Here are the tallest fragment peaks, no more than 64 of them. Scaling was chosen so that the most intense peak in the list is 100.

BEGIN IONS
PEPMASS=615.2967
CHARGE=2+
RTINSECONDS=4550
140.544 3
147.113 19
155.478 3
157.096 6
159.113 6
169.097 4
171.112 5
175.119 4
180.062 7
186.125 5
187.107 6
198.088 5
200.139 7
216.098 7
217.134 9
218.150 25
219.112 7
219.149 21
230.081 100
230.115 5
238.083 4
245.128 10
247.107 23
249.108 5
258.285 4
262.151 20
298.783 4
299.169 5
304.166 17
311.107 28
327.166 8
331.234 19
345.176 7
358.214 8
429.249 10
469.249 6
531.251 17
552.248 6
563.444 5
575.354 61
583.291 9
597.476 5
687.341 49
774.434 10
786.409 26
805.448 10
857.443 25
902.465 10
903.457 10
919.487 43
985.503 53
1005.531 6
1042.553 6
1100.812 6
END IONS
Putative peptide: YM(+15.99)NTEPFLAK
Chance of being right: 99%
Calculated monoisotopic mass: 1228.5798 Da; Precursor error: -0.8 ppm; Matched intensity: 33%; Bond coverage: 6 of 9; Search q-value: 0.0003
Fragment matches:
147.113: y1
218.150: y2
331.234: y3
575.354: y5
805.448: y7
919.487: y8
311.107: b2
200.139: y2-H2O
902.465: y8-NH3
247.107: b2-CH4SO
358.214: internal-PFL
429.249: internal-PFLA

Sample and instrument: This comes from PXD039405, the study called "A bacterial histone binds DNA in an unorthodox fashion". Sample details: organism: Bdellovibrio bacteriovorus; material: cells; extract: whole cell extract; method: Q Exactive, HCD, 120 min gradient. Digestion enzyme: trypsin. Acquired with HCD fragmentation.